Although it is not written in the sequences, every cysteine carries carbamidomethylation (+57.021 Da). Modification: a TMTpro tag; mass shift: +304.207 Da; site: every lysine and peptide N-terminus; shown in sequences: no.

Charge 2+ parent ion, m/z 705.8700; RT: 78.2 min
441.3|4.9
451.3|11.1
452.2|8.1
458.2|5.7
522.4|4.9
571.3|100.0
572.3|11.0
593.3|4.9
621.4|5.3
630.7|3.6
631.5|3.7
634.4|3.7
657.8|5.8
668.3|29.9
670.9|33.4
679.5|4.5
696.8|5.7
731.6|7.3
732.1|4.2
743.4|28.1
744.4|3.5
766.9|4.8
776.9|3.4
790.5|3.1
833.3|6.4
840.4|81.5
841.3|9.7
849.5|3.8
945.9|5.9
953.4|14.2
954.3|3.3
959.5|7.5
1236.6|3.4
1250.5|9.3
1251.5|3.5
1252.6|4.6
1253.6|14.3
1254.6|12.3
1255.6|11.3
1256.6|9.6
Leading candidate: FTDGDLPWR - very high, 99%
Modifications: only the fixed ones; Molecular formula: C59[13C]7H96N14[15N]2O18; Theoretical neutral mass: 1409.7264 Da; Precursor error: -0.7 ppm; Bonds covered: 5 of 8; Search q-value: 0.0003; From protein: Putative cytochrome P450 hydroxylase (KY5_2597, A0A291Q7Z9); Species: Streptomyces formicae; Precursor neutral mass: 1409.725 Da
Matched peaks:
y3-NH3 441.3
b1 452.2
y3 458.2
y4 571.3
y4 isotope 572.3
b3 668.3
precursor-H2O²⁺ 696.8
y6 743.4
y6 isotope 744.4
b5 840.4
b5 isotope 841.3
b6 953.4
b6 isotope 954.3
y8 959.5
b8 1236.6

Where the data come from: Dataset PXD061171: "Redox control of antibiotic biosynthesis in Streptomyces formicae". Organism of origin: Streptomyces formicae. Sample details: material: whole-cell biomass; medium: SFM agar; time: 5 days growth. The digest was prepared with trypsin. The instrument was Orbitrap Eclipse, and the fragmentation method was CID. Expect fragment mass errors of up to 0.5 m/z.